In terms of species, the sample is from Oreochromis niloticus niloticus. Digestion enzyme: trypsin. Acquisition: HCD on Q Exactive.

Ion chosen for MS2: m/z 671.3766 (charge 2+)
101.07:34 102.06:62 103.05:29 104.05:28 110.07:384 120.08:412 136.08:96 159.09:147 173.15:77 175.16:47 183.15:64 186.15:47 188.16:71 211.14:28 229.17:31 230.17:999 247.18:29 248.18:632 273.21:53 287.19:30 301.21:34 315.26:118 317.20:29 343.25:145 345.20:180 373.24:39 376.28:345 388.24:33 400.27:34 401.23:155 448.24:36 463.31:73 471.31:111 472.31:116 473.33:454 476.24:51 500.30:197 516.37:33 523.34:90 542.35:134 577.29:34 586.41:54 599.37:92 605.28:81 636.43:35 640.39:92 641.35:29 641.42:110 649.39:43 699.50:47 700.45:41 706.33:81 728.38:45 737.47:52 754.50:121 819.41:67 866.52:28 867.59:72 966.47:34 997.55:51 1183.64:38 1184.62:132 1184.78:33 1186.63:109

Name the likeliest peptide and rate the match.
* (tmt)-DMETLFK(tmt), 99%

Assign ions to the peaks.
102.06: imm E, 104.05: imm M, 120.08: imm F, 230.17: tag ion, 317.20: a1, 345.20: b1, 376.28: y1, 448.24: a2, 476.24: b2, 523.34: y2, 577.29: a3, 605.28: b3, 636.43: y3, 706.33: b4, 737.47: y4, 819.41: b5, 866.52: y5, 966.47: b6, 997.55: y6

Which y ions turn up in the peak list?
y1, y2, y3, y4, y5 and y6.

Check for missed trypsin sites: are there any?
No missed sites.